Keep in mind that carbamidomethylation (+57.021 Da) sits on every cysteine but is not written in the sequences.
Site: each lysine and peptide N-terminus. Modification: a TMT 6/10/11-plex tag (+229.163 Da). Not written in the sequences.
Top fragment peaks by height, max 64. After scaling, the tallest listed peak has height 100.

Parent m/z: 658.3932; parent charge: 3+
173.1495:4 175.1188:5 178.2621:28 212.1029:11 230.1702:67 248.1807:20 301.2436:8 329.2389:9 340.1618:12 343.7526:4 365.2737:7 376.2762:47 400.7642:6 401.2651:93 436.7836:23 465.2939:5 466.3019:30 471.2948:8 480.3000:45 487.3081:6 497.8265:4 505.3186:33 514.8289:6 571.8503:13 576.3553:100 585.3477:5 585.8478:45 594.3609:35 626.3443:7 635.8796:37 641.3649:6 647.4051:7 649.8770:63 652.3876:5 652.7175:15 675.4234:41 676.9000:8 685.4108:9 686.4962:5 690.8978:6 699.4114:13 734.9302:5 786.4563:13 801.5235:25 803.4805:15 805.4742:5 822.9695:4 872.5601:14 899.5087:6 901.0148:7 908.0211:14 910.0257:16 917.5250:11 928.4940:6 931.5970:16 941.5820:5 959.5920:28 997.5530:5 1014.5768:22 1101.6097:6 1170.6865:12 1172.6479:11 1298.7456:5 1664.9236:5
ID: VKDASPNQVAEK
Estimated probability: 0.99
PTMs: only the fixed ones
Precursor error: +0.8 ppm
Explained intensity: 75%
Bond coverage: 11 of 11
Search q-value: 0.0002
Stretches of unproven order: none
Annotated peaks: 376.28 -> y1; 505.32 -> y2; 576.36 -> y3; 675.42 -> y4; 803.48 -> y5; 917.53 -> y6; 1014.58 -> y7; 1101.61 -> y8; 1172.65 -> y9; 822.97 -> y11++; 329.24 -> b1; 686.50 -> b2; 343.75 -> b2++; 801.52 -> b3; 401.27 -> b3++; 872.56 -> b4; 436.78 -> b4++; 959.59 -> b5; 480.30 -> b5++; 1170.69 -> b7; 585.85 -> b7++; 1298.75 -> b8; 649.88 -> b8++; 699.41 -> b9++; 734.93 -> b10++; 487.31 -> y2-H2O; 786.46 -> y5-NH3; 899.51 -> y6-H2O; 997.55 -> y7-NH3; 941.58 -> b5-H2O; 471.29 -> b5-H2O++; 641.36 -> b8-NH3++; 690.90 -> b9-NH3++; 301.24 -> a1; 931.60 -> a5; 652.39 -> precursor-H2O+++; 652.72 -> precursor-NH3+++; 212.10 -> internal-PN; 340.16 -> internal-PNQ; 230.17 -> cleaved tag

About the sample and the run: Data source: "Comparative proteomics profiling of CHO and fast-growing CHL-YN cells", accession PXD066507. Sample: Cricetulus griseus. Recorded for this sample: tmt channels: CHO-K1-IgG cells, CHL-YN-IgG cells, lung tissue (triplicates); fraction: 12. Digestion enzyme: trypsin. The peptide ions were fragmented by HCD; the mass spectrometer was Orbitrap Fusion Lumos.